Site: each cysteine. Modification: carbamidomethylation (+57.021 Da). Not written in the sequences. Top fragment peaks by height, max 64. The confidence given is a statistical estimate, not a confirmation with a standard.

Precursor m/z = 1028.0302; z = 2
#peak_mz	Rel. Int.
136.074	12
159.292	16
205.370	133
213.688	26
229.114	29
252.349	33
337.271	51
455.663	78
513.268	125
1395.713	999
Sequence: DIVGGAFPEAPAAAVEAAVSGR (tentative)
Neutral mass: 2054.046 Da
Annotation: 1395.713 -> y15; 229.114 -> b2; 513.268 -> b6

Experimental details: The material is from Chlamydomonas reinhardtii. Recorded for this sample: material: cells, membrane-enriched pellet; treatment: UV-B; time: 16 h; medium: High Salt Medium. Enzyme used for proteolysis: trypsin. What were the spectra measured on? Q Exactive HF.